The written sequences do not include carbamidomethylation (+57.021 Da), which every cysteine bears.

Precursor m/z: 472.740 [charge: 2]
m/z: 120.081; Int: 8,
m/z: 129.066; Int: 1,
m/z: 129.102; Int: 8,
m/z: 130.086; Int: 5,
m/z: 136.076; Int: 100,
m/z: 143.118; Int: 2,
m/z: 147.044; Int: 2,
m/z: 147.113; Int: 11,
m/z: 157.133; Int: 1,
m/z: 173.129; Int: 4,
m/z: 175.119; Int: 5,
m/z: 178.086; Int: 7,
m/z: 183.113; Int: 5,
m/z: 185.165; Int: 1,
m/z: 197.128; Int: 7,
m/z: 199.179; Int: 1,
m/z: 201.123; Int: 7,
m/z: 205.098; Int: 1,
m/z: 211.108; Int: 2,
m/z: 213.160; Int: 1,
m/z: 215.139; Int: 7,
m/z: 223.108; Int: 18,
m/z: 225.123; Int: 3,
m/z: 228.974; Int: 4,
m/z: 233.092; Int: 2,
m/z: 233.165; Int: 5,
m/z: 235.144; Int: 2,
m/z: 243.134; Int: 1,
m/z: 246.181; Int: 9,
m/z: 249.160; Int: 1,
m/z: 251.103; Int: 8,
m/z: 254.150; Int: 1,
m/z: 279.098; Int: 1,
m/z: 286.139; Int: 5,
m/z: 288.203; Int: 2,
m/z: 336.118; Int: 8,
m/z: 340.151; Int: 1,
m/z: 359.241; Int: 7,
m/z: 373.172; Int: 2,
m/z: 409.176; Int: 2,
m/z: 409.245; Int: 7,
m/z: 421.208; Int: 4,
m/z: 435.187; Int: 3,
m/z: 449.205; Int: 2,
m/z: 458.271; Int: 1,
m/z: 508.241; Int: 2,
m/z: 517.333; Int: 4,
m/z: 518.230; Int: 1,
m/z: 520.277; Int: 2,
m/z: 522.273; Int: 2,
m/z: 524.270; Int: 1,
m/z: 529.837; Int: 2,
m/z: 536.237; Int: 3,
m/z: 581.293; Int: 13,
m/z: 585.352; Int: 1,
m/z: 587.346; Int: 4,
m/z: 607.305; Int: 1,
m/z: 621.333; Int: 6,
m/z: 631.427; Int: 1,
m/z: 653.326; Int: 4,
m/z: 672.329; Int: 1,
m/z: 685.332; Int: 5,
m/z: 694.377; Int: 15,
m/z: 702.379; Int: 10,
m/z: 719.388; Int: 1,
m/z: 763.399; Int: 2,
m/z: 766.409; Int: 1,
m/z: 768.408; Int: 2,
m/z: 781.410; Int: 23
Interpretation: YSLGDYVK
Confidence in the match: 99%
Intensity explained: 68%
Bonds covered: 7 of 7
Precursor neutral mass: 943.465 Da
Residues whose order the peaks leave open: none
Peak labels: y1 +K (147.113) | y2 +V (246.181) | y3 +Y (409.245) | y4 +D (524.270) | y5 +G (581.293) | y6 +L (694.377) | y7 +S (781.410) | b2 +YS (251.103) | b4 +LG (421.208) | b5 +D (536.237) | y1-H2O (129.102) | y1-NH3 (130.086) | y7-H2O (763.399) | b2-H2O (233.092) | b5-H2O (518.230) | a2 (223.108) | a5 (508.241) | int(SL-CO) (173.129) | int(SL-H2O) (183.113) | int(SL) (201.123) | int(DY) (279.098) | int(LGD) (286.139) | int(GDY) (336.118) | int(SLGD) (373.172) | int(GDYV) (435.187) | int(LGDY) (449.205) | immonium Y (136.076)

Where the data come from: The peptides come from proteins digested with trypsin. Spectra from Orbitrap Exploris 480, fragmentation method HCD.